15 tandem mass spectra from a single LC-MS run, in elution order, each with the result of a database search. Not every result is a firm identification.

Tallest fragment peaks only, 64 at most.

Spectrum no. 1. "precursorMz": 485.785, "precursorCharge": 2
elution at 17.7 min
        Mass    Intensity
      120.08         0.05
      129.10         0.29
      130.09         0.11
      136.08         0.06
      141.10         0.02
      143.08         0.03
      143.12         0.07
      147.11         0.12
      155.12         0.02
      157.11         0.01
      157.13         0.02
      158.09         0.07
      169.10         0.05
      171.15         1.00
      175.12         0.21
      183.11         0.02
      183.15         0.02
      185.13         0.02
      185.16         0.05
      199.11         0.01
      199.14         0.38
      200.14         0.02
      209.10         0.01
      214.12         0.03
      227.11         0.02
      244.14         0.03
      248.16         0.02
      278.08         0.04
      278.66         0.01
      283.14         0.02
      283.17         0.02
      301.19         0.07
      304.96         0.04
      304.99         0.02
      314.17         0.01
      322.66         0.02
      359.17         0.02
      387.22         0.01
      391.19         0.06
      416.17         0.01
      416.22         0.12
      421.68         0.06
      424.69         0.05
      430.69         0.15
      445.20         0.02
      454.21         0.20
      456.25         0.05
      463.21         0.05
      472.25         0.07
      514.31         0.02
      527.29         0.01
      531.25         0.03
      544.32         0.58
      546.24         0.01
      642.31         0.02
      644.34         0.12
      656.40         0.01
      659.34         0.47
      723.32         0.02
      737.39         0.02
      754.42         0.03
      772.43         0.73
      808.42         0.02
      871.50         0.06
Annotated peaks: 147.11 y(1) +K; 301.19 y(3) +PG; 544.32 y(5) +SR; 659.34 y(6) +N(deam); 772.43 y(7) +L; 871.50 y(8) +V; 199.14 b(2) +VV; 129.10 y(1)-H2O; 130.09 y(1)-NH3; 283.17 y(3)-H2O; 527.29 y(5)-NH3; 642.31 y(6)-NH3; 754.42 y(7)-H2O; 171.15 a(2); 244.14 int. SR; 359.17 int. N(deam)SR; 472.25 int. LN(deam)SR; 200.14 b(2)+i
Call: VVLN(deam)SRPGK
P(correct): 0.99
PTMs: deamidation on N4 | Calculated monoisotopic mass: 969.5607 Da | Explained intensity: 67% | Backbone bonds with an ion: 6 of 8 | Taxon: Mus musculus | Residues whose order the peaks leave open: S5-R6, P7-G8

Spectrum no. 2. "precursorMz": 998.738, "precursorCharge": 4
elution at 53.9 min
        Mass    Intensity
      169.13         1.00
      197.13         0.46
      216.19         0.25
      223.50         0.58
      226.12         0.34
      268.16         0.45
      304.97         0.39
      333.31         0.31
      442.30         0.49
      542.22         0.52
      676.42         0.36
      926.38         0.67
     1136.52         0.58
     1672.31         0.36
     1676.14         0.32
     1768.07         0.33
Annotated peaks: 442.30 y(4); 676.42 y(6) +PH; 542.22 b(5); 926.38 b(9); 1136.52 b(11) +PL; 268.16 int. PVA
Call: STEHSPTDAPLPVAPSYSYATPTPQASSQSTSAPHPVVK as its M+1 isotope
P(correct): 0.60
Lower-ranked matches: other 0.40

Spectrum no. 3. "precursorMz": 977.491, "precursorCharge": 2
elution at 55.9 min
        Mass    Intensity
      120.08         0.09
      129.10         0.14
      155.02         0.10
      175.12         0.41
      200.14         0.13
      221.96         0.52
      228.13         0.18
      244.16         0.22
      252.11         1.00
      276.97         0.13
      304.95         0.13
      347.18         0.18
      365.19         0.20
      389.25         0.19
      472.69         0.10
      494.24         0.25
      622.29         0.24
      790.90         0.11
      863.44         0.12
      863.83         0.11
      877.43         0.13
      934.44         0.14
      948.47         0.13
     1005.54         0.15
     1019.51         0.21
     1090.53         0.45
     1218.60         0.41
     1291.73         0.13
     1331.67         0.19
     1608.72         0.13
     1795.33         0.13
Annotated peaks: 175.12 y(1) +R; 389.25 y(3) +LT; 877.43 y(8); 948.47 y(9) +A; 1019.51 y(10) +A; 1090.53 y(11) +A; 1218.60 y(12) +Q; 1331.67 y(13) +L; 252.11 b(2) +HN; 365.19 b(3) +L; 494.24 b(4) +E; 622.29 b(5) +Q; 863.44 b(7) +LQ; 347.18 b(3)-H2O; 228.13 int. NL
Call: HNLEQLQAAASSAQDLTR as its M+1 isotope
P(correct): 0.99
PTMs: none | Calculated monoisotopic mass: 1951.9712 Da | Explained intensity: 63% | Backbone bonds with an ion: 11 of 17 | Taxon: Mus musculus | Residues whose order the peaks leave open: H1-N2, S11-D15, L16-T17

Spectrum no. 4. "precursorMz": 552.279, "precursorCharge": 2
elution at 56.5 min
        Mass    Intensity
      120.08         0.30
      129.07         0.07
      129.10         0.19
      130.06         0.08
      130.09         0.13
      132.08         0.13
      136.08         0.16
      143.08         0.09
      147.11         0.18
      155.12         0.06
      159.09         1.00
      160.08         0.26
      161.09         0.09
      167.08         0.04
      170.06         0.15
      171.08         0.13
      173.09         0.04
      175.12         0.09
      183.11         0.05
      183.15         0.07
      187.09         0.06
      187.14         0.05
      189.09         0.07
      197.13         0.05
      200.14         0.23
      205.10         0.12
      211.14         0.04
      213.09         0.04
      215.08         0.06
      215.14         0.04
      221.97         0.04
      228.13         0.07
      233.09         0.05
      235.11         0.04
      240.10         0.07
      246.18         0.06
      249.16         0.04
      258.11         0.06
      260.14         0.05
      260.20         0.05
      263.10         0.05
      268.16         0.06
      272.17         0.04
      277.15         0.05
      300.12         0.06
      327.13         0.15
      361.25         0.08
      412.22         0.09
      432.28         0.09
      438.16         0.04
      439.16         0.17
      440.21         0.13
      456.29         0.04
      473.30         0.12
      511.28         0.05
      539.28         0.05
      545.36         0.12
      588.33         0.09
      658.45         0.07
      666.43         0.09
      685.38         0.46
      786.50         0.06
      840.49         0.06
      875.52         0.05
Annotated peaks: 147.11 y(1) +K; 246.18 y(2) +V; 473.30 y(4) +NI; 588.33 y(5) +N(deam); 685.38 y(6) +P; 233.09 b(2) +MT; 129.10 y(1)-H2O; 130.09 y(1)-NH3; 215.08 b(2)-H2O; 205.10 a(2); 327.13 int. PN(deam)N; 440.21 int. PN(deam)NI; 539.28 int. PN(deam)NIV; 159.09 immonium W
Call: MTWPN(deam)NIVK
P(correct): 0.95
PTMs: deamidation on N5 | Calculated monoisotopic mass: 1102.5481 Da | Explained intensity: 41% | Backbone bonds with an ion: 6 of 8 | Taxon: Mus musculus | Residues whose order the peaks leave open: M1-T2, N6-I7

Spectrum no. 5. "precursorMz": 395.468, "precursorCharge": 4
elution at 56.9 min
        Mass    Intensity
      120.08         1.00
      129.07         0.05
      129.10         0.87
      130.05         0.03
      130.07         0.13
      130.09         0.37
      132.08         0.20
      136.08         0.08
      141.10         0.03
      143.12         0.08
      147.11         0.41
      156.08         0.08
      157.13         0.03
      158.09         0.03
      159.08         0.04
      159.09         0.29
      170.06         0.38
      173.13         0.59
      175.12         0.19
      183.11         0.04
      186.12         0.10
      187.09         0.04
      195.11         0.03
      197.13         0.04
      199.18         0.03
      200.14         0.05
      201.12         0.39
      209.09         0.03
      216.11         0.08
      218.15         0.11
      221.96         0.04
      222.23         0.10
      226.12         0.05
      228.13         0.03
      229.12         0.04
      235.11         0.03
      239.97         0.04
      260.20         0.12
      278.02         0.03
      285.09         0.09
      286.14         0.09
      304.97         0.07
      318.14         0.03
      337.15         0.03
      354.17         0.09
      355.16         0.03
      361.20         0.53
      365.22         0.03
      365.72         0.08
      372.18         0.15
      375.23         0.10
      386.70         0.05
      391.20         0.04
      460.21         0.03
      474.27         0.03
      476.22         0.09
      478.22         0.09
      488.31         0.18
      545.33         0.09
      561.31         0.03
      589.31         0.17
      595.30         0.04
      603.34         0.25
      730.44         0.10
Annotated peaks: 147.11 y(1) +K; 218.15 y(2) +A; 365.22 y(3) +F; 183.11 y(3)(2+); 595.30 y(5) +ET; 372.18 b(3) +KNE; 129.10 y(1)-H2O; 130.09 y(1)-NH3; 200.14 y(2)-H2O; 201.12 y(2)-NH3; 474.27 y(8)-NH3(2+); 226.12 b(2)-NH3; 354.17 b(3)-H2O; 355.16 b(3)-NH3; 120.08 immonium F
Call: KNELEQLKETFAK as its M+1 isotope
P(correct): 0.55
Lower-ranked matches: other 0.45

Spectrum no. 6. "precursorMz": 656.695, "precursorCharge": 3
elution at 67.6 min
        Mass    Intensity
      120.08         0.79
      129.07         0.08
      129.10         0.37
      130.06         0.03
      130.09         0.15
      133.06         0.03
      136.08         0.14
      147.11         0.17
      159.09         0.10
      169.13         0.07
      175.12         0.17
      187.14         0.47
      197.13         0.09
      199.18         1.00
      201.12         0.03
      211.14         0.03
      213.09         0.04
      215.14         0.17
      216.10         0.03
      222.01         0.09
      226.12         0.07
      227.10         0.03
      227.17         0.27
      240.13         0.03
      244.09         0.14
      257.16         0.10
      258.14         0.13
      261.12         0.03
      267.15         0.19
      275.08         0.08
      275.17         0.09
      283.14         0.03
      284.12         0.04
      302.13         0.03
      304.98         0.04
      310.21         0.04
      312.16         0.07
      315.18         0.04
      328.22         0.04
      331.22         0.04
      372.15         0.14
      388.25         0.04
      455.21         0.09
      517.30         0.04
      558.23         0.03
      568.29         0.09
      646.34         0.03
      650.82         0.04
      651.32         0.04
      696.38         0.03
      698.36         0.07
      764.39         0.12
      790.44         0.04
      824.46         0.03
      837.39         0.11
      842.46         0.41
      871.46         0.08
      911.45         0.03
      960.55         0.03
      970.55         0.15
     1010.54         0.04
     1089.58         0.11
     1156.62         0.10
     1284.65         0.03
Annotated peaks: 147.11 y(1) +K; 275.17 y(2) +Q; 388.25 y(3) +L; 517.30 y(4) +E; 646.34 y(5) +E; 842.46 y(7) +PV; 970.55 y(8) +K; 1156.62 y(9) +W; 764.39 y(12)(2+) +N(deam)QQ; 871.46 y(14)(2+) +TI; 227.17 b(2) +LI; 328.22 b(3) +T; 129.10 y(1)-H2O; 130.09 y(1)-NH3; 257.16 y(2)-H2O; 258.14 y(2)-NH3; 824.46 y(7)-H2O; 698.36 y(11)-NH3(2+); 310.21 b(3)-H2O; 199.18 a(2); 169.13 int. PV-CO; 187.14 int. IT-CO; 197.13 int. PV; 215.14 int. IT; 216.10 int. N(deam)Q-CO; 244.09 int. N(deam)Q; 315.18 int. WK; 455.21 int. PVEE; 558.23 int. N(deam)QQW; 568.29 int. PVEEL; 159.09 immonium W
Call: LITIN(deam)QQWKPVEELQK
P(correct): 0.90
PTMs: deamidation on N5 | Calculated monoisotopic mass: 1967.0728 Da | Explained intensity: 63% | Backbone bonds with an ion: 11 of 15 | Taxon: Mus musculus | Residues whose order the peaks leave open: N5-Q7, P10-V11

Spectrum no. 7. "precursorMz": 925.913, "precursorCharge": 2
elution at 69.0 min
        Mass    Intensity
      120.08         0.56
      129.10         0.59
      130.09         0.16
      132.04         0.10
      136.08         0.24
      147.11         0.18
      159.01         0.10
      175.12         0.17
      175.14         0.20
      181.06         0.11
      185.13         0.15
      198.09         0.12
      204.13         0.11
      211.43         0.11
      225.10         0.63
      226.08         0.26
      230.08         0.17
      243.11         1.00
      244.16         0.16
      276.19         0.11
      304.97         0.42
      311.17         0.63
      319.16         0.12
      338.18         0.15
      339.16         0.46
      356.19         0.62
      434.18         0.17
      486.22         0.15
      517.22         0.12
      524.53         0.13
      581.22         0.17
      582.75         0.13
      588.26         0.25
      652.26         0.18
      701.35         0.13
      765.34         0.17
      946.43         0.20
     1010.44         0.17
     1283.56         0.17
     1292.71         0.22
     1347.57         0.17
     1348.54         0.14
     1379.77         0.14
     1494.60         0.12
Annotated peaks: 147.11 y(1) +K; 204.13 y(2) +G; 319.16 y(3) +D; 434.18 y(4) +D; 581.22 y(5) +M(ox); 652.26 y(6) +A; 765.34 y(7) +L; 1010.44 y(10) +SSA; 1347.57 y(13) +SSY; 243.11 b(2) +QN; 356.19 b(3) +I; 129.10 y(1)-H2O; 130.09 y(1)-NH3; 517.22 y(5)-CH4SO; 588.26 y(6)-CH4SO; 1283.56 y(13)-CH4SO; 225.10 b(2)-H2O; 226.08 b(2)-NH3; 338.18 b(3)-H2O; 339.16 b(3)-NH3; 185.13 int. AL; 120.08 immonium F; 136.08 immonium Y
Call: QNIFSSYSSALAM(ox)DDGK as its M+1 isotope
P(correct): 0.99
PTMs: oxidation on M13 | Calculated monoisotopic mass: 1848.8200 Da | Explained intensity: 64% | Backbone bonds with an ion: 11 of 16 | Taxon: Mus musculus | Residues whose order the peaks leave open: Q1-N2, S5-Y7, S8-A10

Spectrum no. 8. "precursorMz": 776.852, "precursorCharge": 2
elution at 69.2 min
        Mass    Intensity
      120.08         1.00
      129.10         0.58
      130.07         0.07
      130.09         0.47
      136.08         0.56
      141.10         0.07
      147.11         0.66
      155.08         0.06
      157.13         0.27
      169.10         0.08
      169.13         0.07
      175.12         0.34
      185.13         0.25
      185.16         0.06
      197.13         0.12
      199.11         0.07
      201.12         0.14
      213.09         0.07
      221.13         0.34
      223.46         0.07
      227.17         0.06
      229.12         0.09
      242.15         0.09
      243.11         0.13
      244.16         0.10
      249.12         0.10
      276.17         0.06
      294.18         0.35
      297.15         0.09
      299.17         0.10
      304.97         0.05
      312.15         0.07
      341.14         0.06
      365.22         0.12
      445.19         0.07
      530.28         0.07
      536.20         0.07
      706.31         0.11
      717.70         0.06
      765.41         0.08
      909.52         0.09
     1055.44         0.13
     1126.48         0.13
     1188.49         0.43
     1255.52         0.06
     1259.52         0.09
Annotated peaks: 147.11 y(1) +K; 294.18 y(2) +F; 365.22 y(3) +A; 706.31 y(6) +FGD(na); 1055.44 y(9) +ADY; 1126.48 y(10) +A; 185.13 b(2) +LA; 299.17 b(3) +N; 1188.49 b(11); 1259.52 b(12) +A; 129.10 y(1)-H2O; 130.09 y(1)-NH3; 157.13 a(2); 243.11 int. NQ; 120.08 immonium F; 136.08 immonium Y
Call: LANQAADYFGDAFK plus a sodium ion in place of a proton (+21.982 Da), site not determined
P(correct): 0.90
Taxon: Mus musculus

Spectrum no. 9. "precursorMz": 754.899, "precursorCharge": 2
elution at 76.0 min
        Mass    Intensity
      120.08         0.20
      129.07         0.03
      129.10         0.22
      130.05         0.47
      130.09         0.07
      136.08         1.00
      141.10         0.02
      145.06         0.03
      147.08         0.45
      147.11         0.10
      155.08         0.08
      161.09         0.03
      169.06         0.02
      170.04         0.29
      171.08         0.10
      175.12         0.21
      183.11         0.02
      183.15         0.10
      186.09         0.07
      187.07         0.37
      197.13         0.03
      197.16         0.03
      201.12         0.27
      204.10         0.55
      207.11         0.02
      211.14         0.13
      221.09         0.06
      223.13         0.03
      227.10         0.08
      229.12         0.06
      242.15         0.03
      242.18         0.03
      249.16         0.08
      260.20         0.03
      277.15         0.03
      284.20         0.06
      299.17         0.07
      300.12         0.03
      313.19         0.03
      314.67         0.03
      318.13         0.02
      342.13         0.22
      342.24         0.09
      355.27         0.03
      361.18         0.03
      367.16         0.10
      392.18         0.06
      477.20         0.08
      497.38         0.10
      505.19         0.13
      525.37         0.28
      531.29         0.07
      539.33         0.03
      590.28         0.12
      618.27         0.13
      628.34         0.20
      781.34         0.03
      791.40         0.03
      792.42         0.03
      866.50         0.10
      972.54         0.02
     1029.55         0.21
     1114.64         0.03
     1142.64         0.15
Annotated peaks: 147.08 y(1) +Q; 204.10 y(2) +G; 367.16 y(3) +Y; 242.18 b(2) +KL; 355.27 b(3) +L; 525.37 b(5) +GL; 1029.55 b(9); 1142.64 b(10) +L; 129.07 y(1)-H2O; 130.05 y(1)-NH3; 186.09 y(2)-H2O; 187.07 y(2)-NH3; 497.38 a(5); 1114.64 a(10); 183.15 int. LP-CO; 211.14 int. LP; 221.09 int. YG; 227.10 int. PE; 249.16 int. YL-CO; 277.15 int. YL; 284.20 int. LLG; 342.13 int. PED; 392.18 int. DYL; 505.19 int. PEDY; 618.27 int. PEDYL; 781.34 int. PEDYLY; 136.08 immonium Y
Call: KLLGLPEDYLYGQ
P(correct): 0.99
PTMs: none | Calculated monoisotopic mass: 1507.7922 Da | Explained intensity: 63% | Backbone bonds with an ion: 7 of 12 | Taxon: Mus musculus | Cleavage: one end was not made by the enzyme | Residues whose order the peaks leave open: K1-L2, G4-L5, P6-Y9

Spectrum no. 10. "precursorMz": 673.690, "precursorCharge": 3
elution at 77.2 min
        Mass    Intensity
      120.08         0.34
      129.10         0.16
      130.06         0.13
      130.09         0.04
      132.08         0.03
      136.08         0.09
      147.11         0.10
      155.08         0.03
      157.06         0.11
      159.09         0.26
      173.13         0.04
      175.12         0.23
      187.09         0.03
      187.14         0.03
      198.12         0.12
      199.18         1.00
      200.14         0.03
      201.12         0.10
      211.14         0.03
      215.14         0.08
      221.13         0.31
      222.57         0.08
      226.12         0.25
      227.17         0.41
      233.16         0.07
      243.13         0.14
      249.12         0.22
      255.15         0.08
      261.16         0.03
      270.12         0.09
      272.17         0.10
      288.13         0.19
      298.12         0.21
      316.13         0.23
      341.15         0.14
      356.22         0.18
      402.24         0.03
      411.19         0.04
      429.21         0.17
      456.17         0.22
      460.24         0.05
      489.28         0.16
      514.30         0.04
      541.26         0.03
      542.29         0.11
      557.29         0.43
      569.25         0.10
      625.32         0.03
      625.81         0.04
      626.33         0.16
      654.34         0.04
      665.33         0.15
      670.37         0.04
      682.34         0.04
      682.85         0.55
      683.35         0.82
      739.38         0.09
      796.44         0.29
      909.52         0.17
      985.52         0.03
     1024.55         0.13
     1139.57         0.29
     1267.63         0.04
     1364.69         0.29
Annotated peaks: 175.12 y(1) +R; 402.24 y(3) +NI; 489.28 y(4) +S; 626.33 y(5) +H; 683.35 y(6) +G; 796.44 y(7) +L; 909.52 y(8) +L; 1024.55 y(9) +D; 1139.57 y(10) +N(deam); 1267.63 y(11) +Q; 1364.69 y(12) +P; 682.85 y(12)(2+); 739.38 y(13)(2+) +L; 227.17 b(2) +LI; 356.22 b(3) +E; 542.29 b(4) +W; 665.33 y(6)-H2O; 625.32 y(11)-H2O(2+); 625.81 y(11)-NH3(2+); 199.18 a(2); 198.12 int. PQ-CO; 211.14 int. LP; 215.14 int. IE-CO; 226.12 int. PQ; 243.13 int. IE; 288.13 int. EW-CO; 298.12 int. EW-H2O; 316.13 int. EW; 341.15 int. PQN(deam); 429.21 int. IEW; 456.17 int. PQN(deam)D; 569.25 int. PQN(deam)DL; 159.09 immonium W
Call: LIEWLPQN(deam)DLLGHSNIR
P(correct): 0.99
PTMs: deamidation on N8 | Calculated monoisotopic mass: 2018.0585 Da | Explained intensity: 71% | Backbone bonds with an ion: 14 of 16 | Taxon: Mus musculus | Residues whose order the peaks leave open: N15-I16

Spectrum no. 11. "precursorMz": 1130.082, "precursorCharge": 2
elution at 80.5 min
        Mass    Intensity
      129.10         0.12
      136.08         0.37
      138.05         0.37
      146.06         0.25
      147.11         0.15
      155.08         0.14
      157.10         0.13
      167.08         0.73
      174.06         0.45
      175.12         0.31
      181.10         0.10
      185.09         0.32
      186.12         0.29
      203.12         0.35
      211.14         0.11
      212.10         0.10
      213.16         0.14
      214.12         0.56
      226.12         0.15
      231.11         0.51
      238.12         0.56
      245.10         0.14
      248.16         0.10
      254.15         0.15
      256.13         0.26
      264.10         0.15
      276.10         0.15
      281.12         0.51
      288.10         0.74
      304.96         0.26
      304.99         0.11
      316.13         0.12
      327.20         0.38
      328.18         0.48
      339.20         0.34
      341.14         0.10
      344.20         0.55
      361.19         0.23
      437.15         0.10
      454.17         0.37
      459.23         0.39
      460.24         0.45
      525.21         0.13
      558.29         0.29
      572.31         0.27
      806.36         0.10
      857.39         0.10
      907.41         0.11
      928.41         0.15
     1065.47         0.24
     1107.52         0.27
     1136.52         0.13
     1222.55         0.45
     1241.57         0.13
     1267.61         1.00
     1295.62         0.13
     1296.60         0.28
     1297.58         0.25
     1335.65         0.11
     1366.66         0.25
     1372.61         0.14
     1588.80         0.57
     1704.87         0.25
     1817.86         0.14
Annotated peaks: 147.11 y(1) +K; 248.16 y(2) +T; 460.24 y(4) +PD; 806.36 y(8); 907.41 y(9) +T; 1107.52 y(11) +TV; 1222.55 y(12) +N(deam); 1335.65 y(13) +I; 1588.80 y(16) +PGV; 231.11 b(2) +MV; 344.20 b(3) +L; 558.29 b(5) +VD; 129.10 y(1)-H2O; 203.12 a(2); 254.15 int. PGV; 276.10 int. SGM; 328.18 int. LVD
Call: MVLVDLPGVIN(deam)TVTSGMAPDTK
P(correct): 0.98
PTMs: deamidation on N11 | Calculated monoisotopic mass: 2258.1538 Da | Explained intensity: 28% | Backbone bonds with an ion: 12 of 21 | Residues whose order the peaks leave open: M1-V2, V4-D5, P7-V9, T12-V13, S15-A18, P19-D20

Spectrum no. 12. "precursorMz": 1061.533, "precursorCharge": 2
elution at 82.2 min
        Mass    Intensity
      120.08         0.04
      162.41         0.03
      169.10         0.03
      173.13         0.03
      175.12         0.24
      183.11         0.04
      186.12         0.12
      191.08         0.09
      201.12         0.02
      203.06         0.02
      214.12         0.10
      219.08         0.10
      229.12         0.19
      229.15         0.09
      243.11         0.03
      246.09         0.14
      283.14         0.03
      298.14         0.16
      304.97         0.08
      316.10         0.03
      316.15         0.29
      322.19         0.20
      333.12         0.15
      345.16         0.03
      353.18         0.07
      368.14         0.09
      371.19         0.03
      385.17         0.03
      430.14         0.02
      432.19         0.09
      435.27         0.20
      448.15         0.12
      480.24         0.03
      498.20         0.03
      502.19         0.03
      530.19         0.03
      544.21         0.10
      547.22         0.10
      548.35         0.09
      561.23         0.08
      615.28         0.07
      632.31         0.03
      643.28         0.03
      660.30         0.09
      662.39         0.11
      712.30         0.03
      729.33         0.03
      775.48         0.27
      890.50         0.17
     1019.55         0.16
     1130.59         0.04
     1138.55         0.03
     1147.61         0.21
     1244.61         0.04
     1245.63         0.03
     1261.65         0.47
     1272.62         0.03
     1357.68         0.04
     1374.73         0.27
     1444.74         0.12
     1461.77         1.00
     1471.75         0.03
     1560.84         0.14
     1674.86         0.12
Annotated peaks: 175.12 y(1) +R; 322.19 y(2) +F; 435.27 y(3) +L; 548.35 y(4) +L; 662.39 y(5) +N; 775.48 y(6) +L; 890.50 y(7) +D; 1019.55 y(8) +E; 1147.61 y(9) +Q; 1261.65 y(10) +N; 1374.73 y(11) +L; 1461.77 y(12) +S; 1560.84 y(13) +V; 229.12 b(2) +LD; 316.15 b(3) +S; 561.23 b(5) +MN; 660.30 b(6) +V; 1130.59 y(9)-NH3; 1244.61 y(10)-NH3; 1444.74 y(12)-NH3; 298.14 b(3)-H2O; 544.21 b(5)-NH3; 643.28 b(6)-NH3; 729.33 b(7)-H2O; 201.12 a(2); 186.12 int. NV-CO; 191.08 int. SM-CO; 203.06 int. DS; 214.12 int. NV; 219.08 int. SM; 243.11 int. NQ; 246.09 int. MN; 333.12 int. SMN; 345.16 int. MNV; 432.19 int. SMNV; 448.15 int. DSMN; 120.08 immonium F
Call: LDSMNVSLNQEDLNLLFR as its M+1 isotope
P(correct): 0.99
PTMs: none | Calculated monoisotopic mass: 2120.0572 Da | Explained intensity: 82% | Backbone bonds with an ion: 15 of 17 | Taxon: Mus musculus | Residues whose order the peaks leave open: L1-D2, M4-N5

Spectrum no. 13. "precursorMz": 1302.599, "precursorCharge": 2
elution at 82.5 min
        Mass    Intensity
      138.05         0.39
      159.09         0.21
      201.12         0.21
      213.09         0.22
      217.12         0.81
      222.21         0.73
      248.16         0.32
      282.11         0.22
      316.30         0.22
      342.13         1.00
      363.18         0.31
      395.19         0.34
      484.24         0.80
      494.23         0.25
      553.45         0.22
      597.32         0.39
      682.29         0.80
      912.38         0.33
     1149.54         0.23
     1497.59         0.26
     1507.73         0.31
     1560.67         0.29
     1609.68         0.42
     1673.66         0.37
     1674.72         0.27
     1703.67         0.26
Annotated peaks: 248.16 y(2) +TK; 363.18 y(3) +D; 494.23 y(4) +M; 682.29 y(6) +GM; 912.38 y(8) +TE
Call: YGLPDSLAILSEM(ox)GEVTEGMMDTK as its M+1 isotope
P(correct): 0.60
Lower-ranked matches: other 0.40

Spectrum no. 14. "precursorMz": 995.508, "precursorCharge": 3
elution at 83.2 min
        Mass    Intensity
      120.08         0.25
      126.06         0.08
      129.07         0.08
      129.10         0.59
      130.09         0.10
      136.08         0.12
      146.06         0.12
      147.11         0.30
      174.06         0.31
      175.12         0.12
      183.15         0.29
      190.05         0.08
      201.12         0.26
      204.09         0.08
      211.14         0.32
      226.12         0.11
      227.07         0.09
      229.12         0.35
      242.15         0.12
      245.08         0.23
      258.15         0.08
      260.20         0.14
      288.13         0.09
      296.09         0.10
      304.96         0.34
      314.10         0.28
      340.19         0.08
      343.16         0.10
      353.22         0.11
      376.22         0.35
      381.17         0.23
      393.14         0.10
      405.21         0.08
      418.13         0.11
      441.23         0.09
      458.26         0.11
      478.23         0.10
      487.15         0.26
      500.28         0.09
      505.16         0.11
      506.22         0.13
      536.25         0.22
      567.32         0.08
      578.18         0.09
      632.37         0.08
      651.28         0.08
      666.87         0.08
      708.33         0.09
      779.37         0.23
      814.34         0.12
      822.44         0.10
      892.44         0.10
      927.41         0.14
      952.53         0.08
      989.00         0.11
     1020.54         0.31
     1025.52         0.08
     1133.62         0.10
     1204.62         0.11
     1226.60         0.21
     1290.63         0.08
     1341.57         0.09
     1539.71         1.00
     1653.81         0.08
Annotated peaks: 175.12 y(1) +R; 536.25 y(4) +EMT; 651.28 y(5) +D; 814.34 y(6) +Y; 927.41 y(7) +I; 1226.60 y(9) +WL; 1539.71 y(12) +PTD; 340.19 b(7)(2+); 1020.54 b(11); 1133.62 b(12) +I; 567.32 b(12)(2+); 666.87 b(14)(2+) +QA; 381.17 int. PPAN(deam); 136.08 immonium Y
Call: KIPPAN(deam)GQAAAIQALPTDWLIYDEMTR
P(correct): 0.75
Lower-ranked matches: other 0.25

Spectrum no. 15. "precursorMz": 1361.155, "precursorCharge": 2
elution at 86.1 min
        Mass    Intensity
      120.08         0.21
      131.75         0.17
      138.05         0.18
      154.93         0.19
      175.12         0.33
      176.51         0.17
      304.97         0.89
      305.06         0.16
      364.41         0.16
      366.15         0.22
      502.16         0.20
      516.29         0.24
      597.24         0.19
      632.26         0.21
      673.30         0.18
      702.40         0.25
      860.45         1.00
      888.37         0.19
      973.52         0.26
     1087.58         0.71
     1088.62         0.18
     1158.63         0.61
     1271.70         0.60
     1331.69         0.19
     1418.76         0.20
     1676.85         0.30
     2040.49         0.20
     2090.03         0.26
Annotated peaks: 175.12 y(1) +R; 516.29 y(4) +QNV; 860.45 y(8); 973.52 y(9) +I; 1087.58 y(10) +N; 1158.63 y(11) +A; 1271.70 y(12) +L; 1418.76 y(13) +F; 1676.85 y(15) +EE; 2090.03 y(19); 632.26 b(6); 502.16 b(5)-NH3; 120.08 immonium F
Call: MGSENLN(deam)GQLEEFLANIGTSVQNVR
P(correct): 0.85
Lower-ranked matches: MGSENLNGQ(deam)LEEFLANIGTSVQNVR 0.05
PTMs: deamidation on N7 | Calculated monoisotopic mass: 2720.3076 Da | Explained intensity: 59% | Backbone bonds with an ion: 10 of 24 | Taxon: Mus musculus | Residues whose order the peaks leave open: M1-L6, N7-L10, G18-V21, Q22-V24

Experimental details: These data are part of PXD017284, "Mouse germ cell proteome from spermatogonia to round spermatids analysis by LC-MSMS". The sample was prepared from Mus musculus. Experimental condition: material: male germ cells; fraction: fraction 3. Proteins were digested with trypsin. Note that the data were acquired on Q Exactive HF with HCD fragmentation.